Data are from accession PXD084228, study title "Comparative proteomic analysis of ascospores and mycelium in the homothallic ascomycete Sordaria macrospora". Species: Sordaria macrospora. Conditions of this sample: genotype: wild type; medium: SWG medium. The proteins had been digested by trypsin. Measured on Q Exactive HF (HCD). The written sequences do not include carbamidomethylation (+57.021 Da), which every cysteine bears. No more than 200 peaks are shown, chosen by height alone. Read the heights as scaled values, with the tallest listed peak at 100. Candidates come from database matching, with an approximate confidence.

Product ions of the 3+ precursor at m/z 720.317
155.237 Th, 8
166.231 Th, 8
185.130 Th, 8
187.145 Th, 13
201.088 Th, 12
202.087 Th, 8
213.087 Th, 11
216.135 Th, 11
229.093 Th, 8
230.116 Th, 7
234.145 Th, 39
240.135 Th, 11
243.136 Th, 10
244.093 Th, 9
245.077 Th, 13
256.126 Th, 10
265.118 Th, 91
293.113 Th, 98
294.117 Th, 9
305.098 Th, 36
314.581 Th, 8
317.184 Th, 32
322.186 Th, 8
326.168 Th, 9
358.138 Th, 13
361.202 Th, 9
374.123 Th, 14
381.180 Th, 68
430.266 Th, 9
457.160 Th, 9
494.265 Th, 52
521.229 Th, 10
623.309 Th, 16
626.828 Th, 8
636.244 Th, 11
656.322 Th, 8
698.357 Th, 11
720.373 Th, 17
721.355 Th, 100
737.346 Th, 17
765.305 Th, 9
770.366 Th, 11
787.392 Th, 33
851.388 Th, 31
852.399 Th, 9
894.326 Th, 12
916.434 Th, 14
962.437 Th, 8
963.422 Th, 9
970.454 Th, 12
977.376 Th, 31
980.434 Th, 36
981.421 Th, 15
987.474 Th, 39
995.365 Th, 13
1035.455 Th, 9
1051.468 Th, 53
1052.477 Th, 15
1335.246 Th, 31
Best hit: YELDDEETIAENNEIM[Oxidation]SK
Est. probability: 99%
Chemical formula: C89H139N21O39S
Matched intensity: 67%
Protein match: Septin-type G domain-containing protein (SMACR_00919, A0A8S8ZRU6)
Taxon: Sordaria macrospora
Precursor neutral mass: 2157.929 Da
Assigned peaks: 234.145 = y2 | 381.180 = y3 | 494.265 = y4 | 623.309 = y5 | 737.346 = y6 | 851.388 = y7 | 980.434 = y8 | 1051.468 = y9 | 293.113 = b2 | 521.229 = b4 | 636.244 = b5 | 765.305 = b6 | 894.326 = b7 | 995.365 = b8 | 216.135 = y2-H2O | 317.184 = y3-CH4SO | 430.266 = y4-CH4SO | 787.392 = y7-CH4SO | 916.434 = y8-CH4SO | 962.437 = y8-H2O | 963.422 = y8-NH3 | 987.474 = y9-CH4SO | 977.376 = b8-H2O | 265.118 = a2 | 185.130 = int. IA | 201.088 = int. AE | 229.093 = int. NN | 244.093 = int. EN | 245.077 = int. DE | 358.138 = int. ENN | 294.117 = b2+i | 1052.477 = y9+i